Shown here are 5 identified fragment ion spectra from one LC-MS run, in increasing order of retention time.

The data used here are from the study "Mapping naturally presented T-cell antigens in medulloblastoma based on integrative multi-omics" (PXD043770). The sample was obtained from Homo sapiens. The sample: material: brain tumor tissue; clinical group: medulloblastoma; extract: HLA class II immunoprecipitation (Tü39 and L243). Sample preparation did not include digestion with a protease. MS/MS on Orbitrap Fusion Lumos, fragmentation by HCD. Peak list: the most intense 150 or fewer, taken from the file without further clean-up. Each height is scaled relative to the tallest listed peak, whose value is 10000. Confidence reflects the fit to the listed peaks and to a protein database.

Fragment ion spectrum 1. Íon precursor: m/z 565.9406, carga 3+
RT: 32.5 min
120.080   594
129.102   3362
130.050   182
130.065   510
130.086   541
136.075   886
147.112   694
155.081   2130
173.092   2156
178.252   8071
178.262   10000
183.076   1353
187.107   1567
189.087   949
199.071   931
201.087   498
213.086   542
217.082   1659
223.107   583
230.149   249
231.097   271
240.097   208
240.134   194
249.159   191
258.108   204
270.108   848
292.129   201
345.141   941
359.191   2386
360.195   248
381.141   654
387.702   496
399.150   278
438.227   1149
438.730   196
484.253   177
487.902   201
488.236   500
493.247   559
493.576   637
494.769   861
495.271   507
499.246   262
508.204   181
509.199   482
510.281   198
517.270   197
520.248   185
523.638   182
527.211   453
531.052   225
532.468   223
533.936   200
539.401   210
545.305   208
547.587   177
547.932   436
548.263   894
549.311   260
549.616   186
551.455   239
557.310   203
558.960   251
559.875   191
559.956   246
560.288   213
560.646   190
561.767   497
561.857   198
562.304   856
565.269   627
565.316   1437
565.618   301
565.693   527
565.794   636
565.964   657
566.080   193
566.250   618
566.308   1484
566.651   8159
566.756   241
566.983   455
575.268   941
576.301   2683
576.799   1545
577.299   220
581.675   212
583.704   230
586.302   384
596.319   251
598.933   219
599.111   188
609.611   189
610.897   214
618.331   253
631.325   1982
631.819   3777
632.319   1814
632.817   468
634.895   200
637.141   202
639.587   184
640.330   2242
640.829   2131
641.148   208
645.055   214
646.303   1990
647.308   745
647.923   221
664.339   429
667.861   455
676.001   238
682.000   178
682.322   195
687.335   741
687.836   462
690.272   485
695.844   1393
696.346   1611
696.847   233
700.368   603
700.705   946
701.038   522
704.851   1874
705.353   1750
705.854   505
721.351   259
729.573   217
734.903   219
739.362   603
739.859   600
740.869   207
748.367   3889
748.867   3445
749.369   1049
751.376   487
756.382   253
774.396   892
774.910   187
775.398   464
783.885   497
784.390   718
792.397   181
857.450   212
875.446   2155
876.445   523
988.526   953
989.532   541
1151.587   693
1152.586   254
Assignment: EASEQYLTKASEPDK
ID confidence: 99%
Other contenders: none in contention
Protein match: Neuronal cell adhesion molecule (NRCAM, Q92823)
Marked peaks: 147.112 y1, 359.191 y3, 488.236 y4, 575.268 y5, 646.303 y6, 774.396 y7, 387.702 y7^2+, 875.446 y8, 438.227 y8^2+, 988.526 y9, 494.769 y9^2+, 1151.587 y10, 576.301 y10^2+, 640.330 y11^2+, 704.851 y12^2+, 748.367 y13^2+, 499.246 y13^3+, 783.885 y14^2+, 201.087 b2, 129.102 y1-H2O, 130.086 y1-NH3, 756.382 y7-H2O, 631.325 y11-H2O^2+, 631.819 y11-NH3^2+, 695.844 y12-H2O^2+, 739.362 y13-H2O^2+, 183.076 b2-H2O, 270.108 b3-H2O, 399.150 b4-H2O, 527.211 b5-H2O, 690.272 b6-H2O, 173.092 a2, 189.087 SE-CO internal, 199.071 SE-H2O internal, 213.086 PD internal, 217.082 SE internal, 230.149 TK internal, 240.097 EQ-H2O internal, 258.108 EQ internal, 292.129 QY internal, 345.141 SEQ internal, 508.204 SEQY internal, 136.075 Imm-Y, 360.195 y3 13C, 438.730 y8^2+ 13C, 495.271 y9^2+ 13C, 576.799 y10^2+ 13C, 577.299 y10^2+ 13C2, 632.319 y11-NH3^2+ 13C, 632.817 y11-NH3^2+ 13C2, 640.829 y11^2+ 13C, 647.308 y6 13C, 696.346 y12-H2O^2+ 13C, 696.847 y12-H2O^2+ 13C2, 705.353 y12^2+ 13C, 705.854 y12^2+ 13C2, 739.859 y13-H2O^2+ 13C, 748.867 y13^2+ 13C, 749.369 y13^2+ 13C2, 775.398 y7 13C, 784.390 y14^2+ 13C, 876.445 y8 13C, 989.532 y9 13C, 1152.586 y10 13C

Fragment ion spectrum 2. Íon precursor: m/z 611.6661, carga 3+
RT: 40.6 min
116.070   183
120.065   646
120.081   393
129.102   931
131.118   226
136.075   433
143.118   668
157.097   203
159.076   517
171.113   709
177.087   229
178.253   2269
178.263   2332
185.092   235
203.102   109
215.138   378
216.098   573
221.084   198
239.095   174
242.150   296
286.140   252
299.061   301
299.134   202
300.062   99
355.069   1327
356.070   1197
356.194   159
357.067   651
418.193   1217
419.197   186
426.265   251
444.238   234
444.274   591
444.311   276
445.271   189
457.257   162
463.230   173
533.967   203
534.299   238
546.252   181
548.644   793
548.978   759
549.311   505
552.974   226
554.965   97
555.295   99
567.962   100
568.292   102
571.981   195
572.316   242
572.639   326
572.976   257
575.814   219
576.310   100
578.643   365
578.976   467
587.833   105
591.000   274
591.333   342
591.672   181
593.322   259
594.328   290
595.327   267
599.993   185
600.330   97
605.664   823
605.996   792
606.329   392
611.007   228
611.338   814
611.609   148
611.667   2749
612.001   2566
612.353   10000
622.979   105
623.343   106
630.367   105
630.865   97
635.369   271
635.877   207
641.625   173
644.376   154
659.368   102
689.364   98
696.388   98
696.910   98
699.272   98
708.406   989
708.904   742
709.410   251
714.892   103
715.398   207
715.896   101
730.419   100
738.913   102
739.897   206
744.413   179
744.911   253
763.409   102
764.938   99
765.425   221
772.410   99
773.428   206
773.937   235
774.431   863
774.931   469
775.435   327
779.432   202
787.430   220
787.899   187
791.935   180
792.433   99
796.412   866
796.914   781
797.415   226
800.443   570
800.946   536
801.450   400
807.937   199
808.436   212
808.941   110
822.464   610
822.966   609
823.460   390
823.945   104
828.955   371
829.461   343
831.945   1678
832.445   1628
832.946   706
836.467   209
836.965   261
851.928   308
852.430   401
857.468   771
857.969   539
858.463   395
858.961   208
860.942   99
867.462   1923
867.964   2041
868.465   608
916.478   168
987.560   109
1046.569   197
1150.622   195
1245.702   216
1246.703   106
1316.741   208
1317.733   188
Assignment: VADAKRYIEKIQPSGGT
ID confidence: 99%
Other contenders: none in contention
Protein match: Inter-alpha-trypsin inhibitor heavy chain H2 (ITIH2, P19823)
Marked peaks: 120.065 y1, 177.087 y2, 418.193 y5, 546.252 y6, 787.430 y8, 916.478 y9, 738.913 y13^2+, 774.431 y14^2+, 831.945 y15^2+, 554.965 y15^3+, 867.462 y16^2+, 578.643 y16^3+, 171.113 b2, 286.140 b3, 1046.569 b9, 587.833 b10^2+, 644.376 b11^2+, 708.406 b12^2+, 800.443 b14^2+, 828.955 b15^2+, 857.468 b16^2+, 159.076 y2-H2O, 216.098 y3-H2O, 765.425 y14-H2O^2+, 635.369 b11-H2O^2+, 791.935 b14-NH3^2+, 143.118 a2, 605.664 precursor-H2O^3+, 611.667 precursor^3+, 299.134 PSGG internal, 136.075 Imm-Y, 419.197 y5 13C, 555.295 y15^3+ 13C, 578.976 y16^3+ 13C, 605.996 precursor-H2O^3+ 13C, 606.329 precursor-H2O^3+ 13C2, 612.001 precursor^3+ 13C, 708.904 b12^2+ 13C, 709.410 b12^2+ 13C2, 774.931 y14^2+ 13C, 775.435 y14^2+ 13C2, 792.433 b14-NH3^2+ 13C, 800.946 b14^2+ 13C, 801.450 b14^2+ 13C2, 829.461 b15^2+ 13C, 832.445 y15^2+ 13C, 832.946 y15^2+ 13C2, 857.969 b16^2+ 13C, 867.964 y16^2+ 13C, 868.465 y16^2+ 13C2

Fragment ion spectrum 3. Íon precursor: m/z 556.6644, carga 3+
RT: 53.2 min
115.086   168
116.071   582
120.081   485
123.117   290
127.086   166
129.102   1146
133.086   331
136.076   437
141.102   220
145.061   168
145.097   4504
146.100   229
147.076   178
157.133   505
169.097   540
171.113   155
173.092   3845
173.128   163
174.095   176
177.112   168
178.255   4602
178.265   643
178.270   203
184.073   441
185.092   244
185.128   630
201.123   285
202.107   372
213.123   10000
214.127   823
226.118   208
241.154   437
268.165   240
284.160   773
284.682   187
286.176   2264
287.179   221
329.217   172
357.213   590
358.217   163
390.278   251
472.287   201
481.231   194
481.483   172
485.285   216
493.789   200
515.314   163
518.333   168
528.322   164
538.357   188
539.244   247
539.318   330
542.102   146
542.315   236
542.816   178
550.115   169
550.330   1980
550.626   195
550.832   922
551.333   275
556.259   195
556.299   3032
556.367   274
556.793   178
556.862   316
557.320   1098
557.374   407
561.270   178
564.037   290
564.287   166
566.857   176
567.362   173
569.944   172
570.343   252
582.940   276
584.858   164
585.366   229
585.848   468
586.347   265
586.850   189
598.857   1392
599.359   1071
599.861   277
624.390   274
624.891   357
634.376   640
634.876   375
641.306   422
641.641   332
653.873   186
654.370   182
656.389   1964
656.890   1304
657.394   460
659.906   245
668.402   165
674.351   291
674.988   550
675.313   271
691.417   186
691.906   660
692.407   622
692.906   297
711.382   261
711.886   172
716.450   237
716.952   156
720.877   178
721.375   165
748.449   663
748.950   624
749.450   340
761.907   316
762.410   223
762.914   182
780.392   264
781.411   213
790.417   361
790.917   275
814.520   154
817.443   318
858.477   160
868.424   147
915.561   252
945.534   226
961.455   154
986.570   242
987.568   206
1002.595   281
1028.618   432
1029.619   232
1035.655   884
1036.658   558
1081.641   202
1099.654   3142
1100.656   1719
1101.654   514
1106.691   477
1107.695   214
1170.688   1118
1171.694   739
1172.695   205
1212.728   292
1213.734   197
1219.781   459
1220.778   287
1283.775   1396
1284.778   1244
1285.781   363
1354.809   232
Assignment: TALAPSTM[Oxidation]KIKIIAPP
ID confidence: 90%
Other contenders: none in contention
Marked peaks: 116.071 y1, 213.123 y2, 284.160 y3, 656.389 y12^2+, 691.906 y13^2+, 748.449 y14^2+, 173.092 b2, 286.176 b3, 357.213 b4, 598.857 y11-H2O^2+, 624.390 y12-CH4SO^2+, 659.906 y13-CH4SO^2+, 716.450 y14-CH4SO^2+, 268.165 b3-H2O, 145.097 a2, 329.217 a4, 141.102 AP-CO internal, 157.133 AL-CO internal, 169.097 AP internal, 185.092 PS internal, 185.128 AL internal, 561.270 PSTM[Oxidation]K internal, 674.351 PSTM[Oxidation]KI internal, 146.100 a2 13C, 174.095 b2 13C, 214.127 y2 13C, 287.179 b3 13C, 358.217 b4 13C, 599.359 y11-H2O^2+ 13C, 599.861 y11-H2O^2+ 13C2, 624.891 y12-CH4SO^2+ 13C, 656.890 y12^2+ 13C, 657.394 y12^2+ 13C2, 692.407 y13^2+ 13C, 692.906 y13^2+ 13C2, 716.952 y14-CH4SO^2+ 13C, 748.950 y14^2+ 13C, 749.450 y14^2+ 13C2

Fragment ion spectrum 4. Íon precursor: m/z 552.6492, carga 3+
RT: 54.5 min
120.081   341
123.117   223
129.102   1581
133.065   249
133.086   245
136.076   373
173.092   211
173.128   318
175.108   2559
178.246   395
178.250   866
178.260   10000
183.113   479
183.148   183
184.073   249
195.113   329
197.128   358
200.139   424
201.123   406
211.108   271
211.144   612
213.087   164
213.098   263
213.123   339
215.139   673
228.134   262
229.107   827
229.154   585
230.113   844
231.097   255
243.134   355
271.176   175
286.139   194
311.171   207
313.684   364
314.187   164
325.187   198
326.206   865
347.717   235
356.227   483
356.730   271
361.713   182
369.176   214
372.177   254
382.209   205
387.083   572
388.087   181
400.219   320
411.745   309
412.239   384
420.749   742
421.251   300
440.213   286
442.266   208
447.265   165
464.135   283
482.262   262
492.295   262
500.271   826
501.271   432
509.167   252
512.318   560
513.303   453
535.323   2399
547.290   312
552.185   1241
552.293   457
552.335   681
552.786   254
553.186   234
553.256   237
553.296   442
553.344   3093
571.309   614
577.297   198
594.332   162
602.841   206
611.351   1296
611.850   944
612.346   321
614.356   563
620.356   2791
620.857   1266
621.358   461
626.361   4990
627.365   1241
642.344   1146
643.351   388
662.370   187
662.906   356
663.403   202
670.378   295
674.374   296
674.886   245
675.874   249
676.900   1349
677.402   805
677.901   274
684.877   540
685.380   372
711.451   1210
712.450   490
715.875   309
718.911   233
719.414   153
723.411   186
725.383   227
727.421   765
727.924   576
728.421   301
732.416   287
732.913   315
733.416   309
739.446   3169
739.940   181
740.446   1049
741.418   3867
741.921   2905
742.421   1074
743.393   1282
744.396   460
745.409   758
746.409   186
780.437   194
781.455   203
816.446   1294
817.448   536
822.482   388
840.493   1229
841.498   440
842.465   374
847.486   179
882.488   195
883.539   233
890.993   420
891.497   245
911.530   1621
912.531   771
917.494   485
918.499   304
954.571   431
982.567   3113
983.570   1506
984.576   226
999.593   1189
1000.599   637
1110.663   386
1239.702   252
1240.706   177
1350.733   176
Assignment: LRELNITAAKEIEVG
ID confidence: 99%
Other contenders: none in contention
Protein match: Small ribosomal subunit protein eS7 (RPS7, P62081)
Marked peaks: 175.108 y2, 674.374 y6, 745.409 y7, 816.446 y8, 917.494 y9, 512.318 b4, 626.361 b5, 313.684 b5^2+, 739.446 b6, 840.493 b7, 420.749 b7^2+, 911.530 b8, 982.567 b9, 1110.663 b10, 1239.702 b11, 620.356 b11^2+, 676.900 b12^2+, 741.418 b13^2+, 286.139 y3-H2O, 684.877 y13-H2O^2+, 382.209 b3-NH3, 361.713 b6-NH3^2+, 822.482 b7-H2O, 411.745 b7-H2O^2+, 412.239 b7-NH3^2+, 447.265 b8-H2O^2+, 611.351 b11-H2O^2+, 732.416 b13-H2O^2+, 732.913 b13-NH3^2+, 711.451 a6, 883.539 a8, 954.571 a9, 173.092 TA internal, 197.128 IT-H2O internal, 200.139 AK internal, 215.139 IT internal, 228.134 LN internal, 243.134 EL internal, 271.176 AAK internal, 372.177 EIE internal, 400.219 NITA internal, 442.266 LNIT internal, 500.271 KEIE internal, 314.187 b5^2+ 13C, 421.251 b7^2+ 13C, 501.271 KEIE internal 13C, 611.850 b11-H2O^2+ 13C, 612.346 b11-H2O^2+ 13C2, 620.857 b11^2+ 13C, 621.358 b11^2+ 13C2, 627.365 b5 13C, 677.402 b12^2+ 13C, 677.901 b12^2+ 13C2, 685.380 y13-H2O^2+ 13C, 712.450 a6 13C, 733.416 b13-NH3^2+ 13C, 740.446 b6 13C, 741.921 b13^2+ 13C, 742.421 b13^2+ 13C2, 746.409 y7 13C, 817.448 y8 13C, 841.498 b7 13C, 912.531 b8 13C, 918.499 y9 13C, 983.570 b9 13C, 984.576 b9 13C2, 1240.706 b11 13C

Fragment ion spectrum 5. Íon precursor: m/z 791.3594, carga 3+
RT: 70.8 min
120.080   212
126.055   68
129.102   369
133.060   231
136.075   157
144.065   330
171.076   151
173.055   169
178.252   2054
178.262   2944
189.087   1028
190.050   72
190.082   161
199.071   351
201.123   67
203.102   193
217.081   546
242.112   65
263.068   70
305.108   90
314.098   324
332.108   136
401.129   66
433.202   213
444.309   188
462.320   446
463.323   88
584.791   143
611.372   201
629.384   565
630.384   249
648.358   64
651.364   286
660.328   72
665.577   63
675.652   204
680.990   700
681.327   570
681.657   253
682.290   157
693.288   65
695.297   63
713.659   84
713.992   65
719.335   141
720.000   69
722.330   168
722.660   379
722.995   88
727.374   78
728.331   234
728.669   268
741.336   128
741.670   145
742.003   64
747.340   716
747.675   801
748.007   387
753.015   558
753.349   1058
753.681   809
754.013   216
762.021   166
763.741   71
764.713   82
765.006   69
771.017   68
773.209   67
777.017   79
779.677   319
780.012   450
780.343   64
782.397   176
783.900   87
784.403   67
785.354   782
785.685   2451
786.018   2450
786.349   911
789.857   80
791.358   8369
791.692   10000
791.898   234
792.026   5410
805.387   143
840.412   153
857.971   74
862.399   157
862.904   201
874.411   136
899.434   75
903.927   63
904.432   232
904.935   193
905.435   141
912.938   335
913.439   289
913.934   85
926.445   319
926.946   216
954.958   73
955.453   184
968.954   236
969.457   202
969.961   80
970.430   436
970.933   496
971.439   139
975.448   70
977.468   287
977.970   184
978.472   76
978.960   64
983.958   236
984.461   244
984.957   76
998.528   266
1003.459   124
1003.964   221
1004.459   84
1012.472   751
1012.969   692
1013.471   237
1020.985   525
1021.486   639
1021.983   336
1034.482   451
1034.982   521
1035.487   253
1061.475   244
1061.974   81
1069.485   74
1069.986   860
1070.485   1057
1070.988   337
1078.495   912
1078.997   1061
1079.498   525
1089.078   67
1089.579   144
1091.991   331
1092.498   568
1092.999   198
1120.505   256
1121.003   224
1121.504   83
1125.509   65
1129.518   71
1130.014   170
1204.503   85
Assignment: DTDSEEEIREAFRVFDKDGN
ID confidence: 99%
Other contenders: none in contention
Protein match: Calmodulin-1 (CALM1, P0DP23)
Marked peaks: 133.060 y1, 190.082 y2, 305.108 y3, 433.202 y4, 695.297 y6, 584.791 y10^2+, 783.900 y13^2+, 977.468 y16^2+, 1020.985 y17^2+, 680.990 y17^3+, 1078.495 y18^2+, 719.335 y18^3+, 753.015 y19^3+, 217.081 b2, 332.108 b3, 1204.503 b10, 970.430 b16^2+, 1034.482 b17^2+, 1091.991 b18^2+, 1120.505 b19^2+, 173.055 y2-NH3, 904.432 y15-NH3^2+, 968.954 y16-NH3^2+, 1012.472 y17-NH3^2+, 1069.485 y18-H2O^2+, 1069.986 y18-NH3^2+, 199.071 b2-H2O, 314.098 b3-H2O, 401.129 b4-H2O, 189.087 a2, 785.354 precursor-H2O^3+, 785.685 precursor-NH3^3+, 791.358 precursor^3+, 120.080 Imm-F, 681.327 y17^3+ 13C, 681.657 y17^3+ 13C2, 753.349 y19^3+ 13C, 753.681 y19^3+ 13C2, 754.013 y19^3+ 13C3, 784.403 y13^2+ 13C, 786.018 precursor-NH3^3+ 13C, 786.349 precursor-NH3^3+ 13C2, 791.692 precursor^3+ 13C, 792.026 precursor^3+ 13C2, 904.935 y15-NH3^2+ 13C, 905.435 y15-NH3^2+ 13C2, 969.457 y16-NH3^2+ 13C, 969.961 y16-NH3^2+ 13C2, 970.933 b16^2+ 13C, 971.439 b16^2+ 13C2, 977.970 y16^2+ 13C, 978.472 y16^2+ 13C2, 1012.969 y17-NH3^2+ 13C, 1013.471 y17-NH3^2+ 13C2, 1021.486 y17^2+ 13C, 1021.983 y17^2+ 13C2, 1034.982 b17^2+ 13C, 1035.487 b17^2+ 13C2, 1070.485 y18-NH3^2+ 13C, 1070.988 y18-NH3^2+ 13C2, 1078.997 y18^2+ 13C, 1079.498 y18^2+ 13C2, 1092.498 b18^2+ 13C, 1092.999 b18^2+ 13C2, 1121.003 b19^2+ 13C, 1121.504 b19^2+ 13C2